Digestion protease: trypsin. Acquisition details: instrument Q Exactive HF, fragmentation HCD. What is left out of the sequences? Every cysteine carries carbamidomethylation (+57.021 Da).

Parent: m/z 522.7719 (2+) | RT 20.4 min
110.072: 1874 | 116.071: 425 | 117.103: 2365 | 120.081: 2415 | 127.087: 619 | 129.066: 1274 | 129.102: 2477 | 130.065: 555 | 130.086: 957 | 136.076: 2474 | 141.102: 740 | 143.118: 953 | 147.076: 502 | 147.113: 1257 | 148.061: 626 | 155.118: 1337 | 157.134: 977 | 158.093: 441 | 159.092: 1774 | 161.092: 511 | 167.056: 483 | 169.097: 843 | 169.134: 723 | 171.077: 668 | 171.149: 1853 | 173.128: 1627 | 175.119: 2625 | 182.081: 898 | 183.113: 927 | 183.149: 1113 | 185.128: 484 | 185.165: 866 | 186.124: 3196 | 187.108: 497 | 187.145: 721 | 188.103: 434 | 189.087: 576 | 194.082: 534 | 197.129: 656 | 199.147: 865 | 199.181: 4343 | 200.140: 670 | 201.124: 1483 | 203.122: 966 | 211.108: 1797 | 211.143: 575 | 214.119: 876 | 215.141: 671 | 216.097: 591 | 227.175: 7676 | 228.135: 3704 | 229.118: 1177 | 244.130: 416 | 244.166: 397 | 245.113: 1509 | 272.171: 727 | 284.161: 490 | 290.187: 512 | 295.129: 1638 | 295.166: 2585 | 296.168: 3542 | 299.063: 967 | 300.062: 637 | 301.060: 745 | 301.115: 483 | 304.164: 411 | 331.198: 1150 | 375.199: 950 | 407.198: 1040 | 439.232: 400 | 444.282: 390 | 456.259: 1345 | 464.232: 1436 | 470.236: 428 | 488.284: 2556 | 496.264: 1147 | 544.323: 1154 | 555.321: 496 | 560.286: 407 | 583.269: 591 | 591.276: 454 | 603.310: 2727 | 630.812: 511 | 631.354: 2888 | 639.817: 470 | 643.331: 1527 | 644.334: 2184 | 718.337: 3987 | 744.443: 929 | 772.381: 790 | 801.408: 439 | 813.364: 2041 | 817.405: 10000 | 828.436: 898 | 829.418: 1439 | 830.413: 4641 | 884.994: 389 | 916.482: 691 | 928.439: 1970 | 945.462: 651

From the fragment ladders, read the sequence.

Converting the precursor at m/z 522.7719 (2+) to neutral mass gives 1043.529 Da.

Here is the y series, read from the C-terminus and starting from water plus a proton (19.018):
y1 175.119: +156.101 = R
y2 304.164: +129.045 = E
y3 375.199: +71.035 = A
y4 488.284: +113.085 = L/I
y5 603.310: +115.026 = D
y6 718.337: +115.027 = D
y7 817.405: +99.068 = V
y8 945.462: +128.057 = Q
Gap from the last y ion to MH+: 99.07 = V

The matching peptide is VQVDDLAER; 1043.525 Da is its calculated mass. Caveat: nothing in these steps tells L from I.

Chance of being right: 0.99
Fragment assignments: 158.093 (y(1)-17) | 175.119 (y(1)) | 200.140 (a(2)) | 211.108 (b(2)-17) | 228.135 (b(2)) | 304.164 (y(2)) | 375.199 (y(3)) | 464.232 (y(8)-18^2+) | 488.284 (y(4)) | 603.310 (y(5)) | 718.337 (y(6)) | 817.405 (y(7)) | 928.439 (y(8)-17) | 945.462 (y(8))